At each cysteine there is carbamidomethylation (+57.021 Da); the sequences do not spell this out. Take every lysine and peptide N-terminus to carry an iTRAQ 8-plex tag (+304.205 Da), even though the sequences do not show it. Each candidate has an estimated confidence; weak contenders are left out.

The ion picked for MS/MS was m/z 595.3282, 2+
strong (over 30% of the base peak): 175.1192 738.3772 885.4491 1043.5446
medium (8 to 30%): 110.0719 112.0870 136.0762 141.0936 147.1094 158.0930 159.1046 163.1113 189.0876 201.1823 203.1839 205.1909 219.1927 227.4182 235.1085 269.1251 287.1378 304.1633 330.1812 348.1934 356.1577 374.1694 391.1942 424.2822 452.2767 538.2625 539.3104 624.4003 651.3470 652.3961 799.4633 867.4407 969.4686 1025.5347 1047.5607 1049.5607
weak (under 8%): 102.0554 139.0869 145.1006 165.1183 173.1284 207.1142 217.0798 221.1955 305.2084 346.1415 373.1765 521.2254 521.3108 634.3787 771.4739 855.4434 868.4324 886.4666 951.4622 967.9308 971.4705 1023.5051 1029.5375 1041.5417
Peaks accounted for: immonium E (102.0554) | immonium R-NH3 (112.0870) | y1-NH3 (158.0930) | y1 (175.1192) | y2-NH3 (287.1378) | y2 (304.1633) | int SLF-H2O (330.1812) | int SLF (348.1934) | y3-NH3 (374.1694) | y3 (391.1942) | a1 (424.2822) | b1 (452.2767) | y4 (538.2625) | b2 (539.3104) | a3 (624.4003) | y5 (651.3470) | b3 (652.3961) | y6 (738.3772) | a4 (771.4739) | b4 (799.4633)
Candidates, best first: {"FSLFSER": 0.99}
Molecular formula: C48[13C]7H84N13[15N]O15
Mass error: -2.3 ppm
Intensity explained: 41%
Bonds covered: 6 of 6
Measured neutral mass: 1188.642 Da

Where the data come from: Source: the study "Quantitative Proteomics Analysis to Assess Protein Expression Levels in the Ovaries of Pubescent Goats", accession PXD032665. Sample species: Capra hircus. Conditions of this sample: strain: Anhui white goat; material: ovary; itraq mix: prepubertal and pubertal ovaries. Enzymatic digestion was performed using trypsin. These spectra were measured on Q Exactive HF.